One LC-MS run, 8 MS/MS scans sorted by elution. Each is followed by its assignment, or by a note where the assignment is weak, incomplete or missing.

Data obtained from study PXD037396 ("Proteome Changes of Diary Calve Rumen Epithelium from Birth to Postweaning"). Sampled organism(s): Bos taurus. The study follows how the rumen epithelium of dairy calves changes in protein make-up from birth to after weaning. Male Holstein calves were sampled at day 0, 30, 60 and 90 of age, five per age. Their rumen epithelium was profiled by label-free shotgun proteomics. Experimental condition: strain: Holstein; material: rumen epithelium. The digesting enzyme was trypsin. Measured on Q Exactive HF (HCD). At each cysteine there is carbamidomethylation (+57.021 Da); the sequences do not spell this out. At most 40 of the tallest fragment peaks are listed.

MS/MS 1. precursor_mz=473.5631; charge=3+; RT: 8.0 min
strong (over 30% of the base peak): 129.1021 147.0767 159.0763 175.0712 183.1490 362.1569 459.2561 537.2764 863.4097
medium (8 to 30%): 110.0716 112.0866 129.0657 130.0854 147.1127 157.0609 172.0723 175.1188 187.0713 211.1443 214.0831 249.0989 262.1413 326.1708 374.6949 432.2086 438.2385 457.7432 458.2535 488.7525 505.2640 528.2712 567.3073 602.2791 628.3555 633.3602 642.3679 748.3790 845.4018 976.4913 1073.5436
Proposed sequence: SSGNPLN[Deamidated]DKDKDK
Conf.: 99%
Close rivals: -
Ions assigned: y1-H2O 129.1021; y1-NH3 130.0854; a2 147.0767; y1 147.1127; b2-H2O 157.0609; int GN 172.0723; b2 175.0712; int PL-CO 183.1490; int PL 211.1443; b3-H2O 214.0831; y2 262.1413; int PLN[Deamidated] 326.1708; y6++ 374.6949; y7++ 432.2086; y8++ 488.7525; y4 505.2640; y9-H2O++ 528.2712; y9++ 537.2764; y5 633.3602; y6 748.3790; y7-H2O 845.4018; y7 863.4097; y8 976.4913; y9 1073.5436

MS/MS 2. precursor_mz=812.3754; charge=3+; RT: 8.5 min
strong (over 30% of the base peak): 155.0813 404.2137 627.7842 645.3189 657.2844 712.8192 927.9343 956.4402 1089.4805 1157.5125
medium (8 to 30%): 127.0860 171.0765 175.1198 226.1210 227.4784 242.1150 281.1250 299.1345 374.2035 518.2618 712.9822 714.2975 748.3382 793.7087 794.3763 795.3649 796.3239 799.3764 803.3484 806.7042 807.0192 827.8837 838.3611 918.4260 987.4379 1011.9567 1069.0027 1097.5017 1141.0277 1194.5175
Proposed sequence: GPSGPQGP[Oxidation]SGPP[Oxidation]GP[Oxidation]KGNSGEP[Oxidation]GAP[Oxidation]GSK
Conf.: 20%
Close rivals: GPSGPQGP[Oxidation]SGP[Oxidation]P[Oxidation]GPKGNSGEP[Oxidation]GAP[Oxidation]GSK (prob. 20%); something unlisted (prob. 60%)
These differ only in where the modification sits.
Ions assigned (best match): a2 127.0860; b2 155.0813; int GP[Oxidation] 171.0765; b3 242.1150; b4-H2O 281.1250; b4 299.1345; y4 404.2137; y7 645.3189; y17++ 799.3764; precursor-NH3+++ 806.7042; y18++ 827.8837; b10 838.3611; y10 918.4260; y20++ 927.9343; y21++ 956.4402; y22-NH3++ 1011.9567; y23++ 1069.0027; y12 1089.4805; y24++ 1097.5017; y25++ 1141.0277

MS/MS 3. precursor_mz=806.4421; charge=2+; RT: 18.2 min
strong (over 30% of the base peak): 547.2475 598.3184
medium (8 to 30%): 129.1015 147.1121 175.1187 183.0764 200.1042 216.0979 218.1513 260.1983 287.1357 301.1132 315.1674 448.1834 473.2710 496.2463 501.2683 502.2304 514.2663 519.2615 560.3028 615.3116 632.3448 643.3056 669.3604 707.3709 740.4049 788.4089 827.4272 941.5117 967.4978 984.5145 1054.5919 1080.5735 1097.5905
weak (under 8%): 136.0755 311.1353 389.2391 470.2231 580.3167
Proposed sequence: AQSAGVIRSAAPPQEK with an M+2 precursor
Conf.: 99%
Close rivals: -
Ions assigned: y1-H2O 129.1015; y1 147.1121; b2-NH3 183.0764; b2 200.1042; int QS 216.0979; b3 287.1357; int SAGV 315.1674; b6-H2O 496.2463; y4 501.2683; b6 514.2663; y5-H2O 580.3167; y5 598.3184; y6 669.3604; y7 740.4049; y8 827.4272; b10 941.5117

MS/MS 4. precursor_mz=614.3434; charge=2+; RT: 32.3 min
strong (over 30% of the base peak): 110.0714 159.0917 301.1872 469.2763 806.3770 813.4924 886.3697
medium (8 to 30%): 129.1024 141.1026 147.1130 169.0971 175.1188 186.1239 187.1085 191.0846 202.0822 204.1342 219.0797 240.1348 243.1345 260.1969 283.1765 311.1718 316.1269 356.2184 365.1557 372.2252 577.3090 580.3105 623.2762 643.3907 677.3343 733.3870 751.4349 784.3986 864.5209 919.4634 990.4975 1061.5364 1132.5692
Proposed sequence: NSNVGLIQLNR
Conf.: 75%
Close rivals: something unlisted (prob. 25%)
Ions assigned: y1 175.1188; b2 202.0822; b3 316.1269; y5 643.3907; y7 813.4924

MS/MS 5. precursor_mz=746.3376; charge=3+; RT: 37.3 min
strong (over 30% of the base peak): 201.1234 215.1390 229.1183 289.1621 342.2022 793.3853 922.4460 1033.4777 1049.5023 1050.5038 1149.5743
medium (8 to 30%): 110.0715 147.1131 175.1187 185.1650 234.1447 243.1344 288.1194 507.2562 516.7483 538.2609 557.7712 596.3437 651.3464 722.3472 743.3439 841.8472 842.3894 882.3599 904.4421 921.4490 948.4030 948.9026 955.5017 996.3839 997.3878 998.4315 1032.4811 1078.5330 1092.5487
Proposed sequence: no peptide assigned

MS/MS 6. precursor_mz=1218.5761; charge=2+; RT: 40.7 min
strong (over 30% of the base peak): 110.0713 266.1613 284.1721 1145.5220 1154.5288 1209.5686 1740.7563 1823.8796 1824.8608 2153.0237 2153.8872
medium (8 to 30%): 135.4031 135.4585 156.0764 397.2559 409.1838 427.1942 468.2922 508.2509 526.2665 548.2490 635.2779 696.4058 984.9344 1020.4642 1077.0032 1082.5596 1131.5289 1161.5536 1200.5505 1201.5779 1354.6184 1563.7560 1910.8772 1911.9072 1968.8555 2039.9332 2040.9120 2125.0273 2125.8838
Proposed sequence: no peptide assigned

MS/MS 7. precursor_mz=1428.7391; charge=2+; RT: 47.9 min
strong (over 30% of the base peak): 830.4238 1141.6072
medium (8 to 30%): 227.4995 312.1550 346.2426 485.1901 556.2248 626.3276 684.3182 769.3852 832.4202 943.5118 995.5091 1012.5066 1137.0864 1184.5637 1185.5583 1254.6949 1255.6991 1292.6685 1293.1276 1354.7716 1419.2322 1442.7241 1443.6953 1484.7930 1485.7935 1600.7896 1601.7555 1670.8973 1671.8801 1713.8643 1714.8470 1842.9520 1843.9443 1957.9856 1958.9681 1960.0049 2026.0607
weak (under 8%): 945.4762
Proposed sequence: VATPVDWKN[Deamidated]GDSVMVLPTIPEEEAKK with an M+2 precursor
Conf.: 90%
Close rivals: -
Ions assigned: int PVD 312.1550; y3 346.2426; int PEEE 485.1901; int PEEEA 556.2248; int PVDWK 626.3276; int PEEEAK 684.3182; b7 769.3852; y7 830.4238; y8 943.5118; b9 1012.5066; y10 1141.6072; b11 1184.5637; y21-NH3++ 1185.5583; y11 1254.6949; y11 isotope 1255.6991; precursor-NH3++ 1419.2322; y13 1484.7930; y13 isotope 1485.7935; b15 1600.7896; y15 1670.8973; b16 1713.8643; y17 1842.9520; y17 isotope 1843.9443; y18 1957.9856

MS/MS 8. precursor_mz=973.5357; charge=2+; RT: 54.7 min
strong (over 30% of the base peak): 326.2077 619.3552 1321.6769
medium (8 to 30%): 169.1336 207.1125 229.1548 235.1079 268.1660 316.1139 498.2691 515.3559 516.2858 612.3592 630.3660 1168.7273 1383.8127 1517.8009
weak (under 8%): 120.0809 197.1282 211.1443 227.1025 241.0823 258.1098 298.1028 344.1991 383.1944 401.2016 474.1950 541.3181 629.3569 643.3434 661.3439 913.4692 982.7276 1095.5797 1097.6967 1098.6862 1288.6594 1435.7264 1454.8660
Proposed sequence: SFADAASQADGLALIGVLVK
Conf.: 90%
Close rivals: -
Ions assigned: Imm-F 120.0809; a2 207.1125; y2-NH3 229.1548; b2 235.1079; int ADA 258.1098; b5-H2O 474.1950; y5 515.3559; y11 1097.6967; y12 1168.7273; y14 1383.8127; y15 1454.8660